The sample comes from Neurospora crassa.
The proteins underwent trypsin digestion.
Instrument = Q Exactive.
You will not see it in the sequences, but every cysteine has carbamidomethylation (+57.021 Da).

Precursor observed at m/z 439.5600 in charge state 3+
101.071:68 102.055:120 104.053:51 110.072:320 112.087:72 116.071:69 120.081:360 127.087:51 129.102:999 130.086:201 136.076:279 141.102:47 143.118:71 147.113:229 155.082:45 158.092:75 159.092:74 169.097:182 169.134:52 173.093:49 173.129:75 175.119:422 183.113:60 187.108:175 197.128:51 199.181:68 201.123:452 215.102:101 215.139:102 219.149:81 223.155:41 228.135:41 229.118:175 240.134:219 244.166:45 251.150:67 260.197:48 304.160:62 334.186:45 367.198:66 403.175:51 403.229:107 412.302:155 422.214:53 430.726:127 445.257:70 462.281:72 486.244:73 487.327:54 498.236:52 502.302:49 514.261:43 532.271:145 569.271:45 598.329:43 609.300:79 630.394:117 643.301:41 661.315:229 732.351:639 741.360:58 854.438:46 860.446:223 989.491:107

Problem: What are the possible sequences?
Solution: VDLEKAEEVER 0.99

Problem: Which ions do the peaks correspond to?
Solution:
ion	m/z
E immonium	102.06
R-NH3 immonium	112.09
y1-NH3	158.09
y1	175.12
a2	187.11
b2	215.10
y2	304.16
y3	403.23
y7-NH3++	422.21
y7++	430.73
y8-H2O++	486.24
y4-H2O	514.26
y4	532.27
y10++	609.30
y5-H2O	643.30
y5	661.32
y6	732.35
y7	860.45
y8	989.49

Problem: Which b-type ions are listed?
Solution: b2.

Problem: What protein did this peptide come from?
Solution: NAD dependent epimerase/dehydratase (NCU01177, Q1K857), residues 64 to 74.